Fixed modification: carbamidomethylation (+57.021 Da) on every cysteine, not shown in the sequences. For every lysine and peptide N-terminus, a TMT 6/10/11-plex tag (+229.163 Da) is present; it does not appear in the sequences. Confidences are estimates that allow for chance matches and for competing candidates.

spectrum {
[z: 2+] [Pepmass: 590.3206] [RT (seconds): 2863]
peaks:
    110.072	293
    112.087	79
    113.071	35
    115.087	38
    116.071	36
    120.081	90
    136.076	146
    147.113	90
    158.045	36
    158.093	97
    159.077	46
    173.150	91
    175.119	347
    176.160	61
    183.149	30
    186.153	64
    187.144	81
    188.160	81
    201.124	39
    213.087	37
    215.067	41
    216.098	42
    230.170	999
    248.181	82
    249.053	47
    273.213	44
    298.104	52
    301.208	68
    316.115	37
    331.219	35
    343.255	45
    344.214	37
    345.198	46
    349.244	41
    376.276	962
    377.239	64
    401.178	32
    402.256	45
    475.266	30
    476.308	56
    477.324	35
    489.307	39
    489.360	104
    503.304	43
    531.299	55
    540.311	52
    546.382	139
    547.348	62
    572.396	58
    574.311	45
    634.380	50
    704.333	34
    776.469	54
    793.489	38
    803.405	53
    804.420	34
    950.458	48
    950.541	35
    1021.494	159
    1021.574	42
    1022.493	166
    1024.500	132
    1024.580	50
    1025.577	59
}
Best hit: FVASQNER
Match confidence: strong
Alternative assignments: n/a
Modifications: only the fixed ones | Molecular formula: C48[13C]4H83N14[15N]O16 | Calculated monoisotopic mass: 1178.6247 Da | Intensity explained: 32% | Bond coverage: 5 of 7 | Protein match: Ras modification protein ERF4 (Dmel\CG5447, A0A0B4KH14) | Protein positions: 113-120 | Residues whose order the peaks leave open: Q5-E7
Peak labels: 175.119 = y1 | 704.333 = y6 | 803.405 = y7 | 377.239 = b1 | 476.308 = b2 | 547.348 = b3 | 634.380 = b4 | 158.093 = y1-NH3 | 401.178 = y3-NH3 | 349.244 = a1 | 112.087 = imm. R-NH3 | 120.081 = imm. F | 230.170 = whole tag

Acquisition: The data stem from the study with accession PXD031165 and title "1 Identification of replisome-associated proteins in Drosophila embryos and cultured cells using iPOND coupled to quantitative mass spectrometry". The sample material stems from Drosophila melanogaster. Conditions of this sample: extract: iPOND streptavidin pull-down of EdU-labelled nascent chromatin; multiplexed conditions: EdU pulse and thymidine chase replicates. Digestion enzyme: trypsin. The technique used to fragment the peptides was HCD.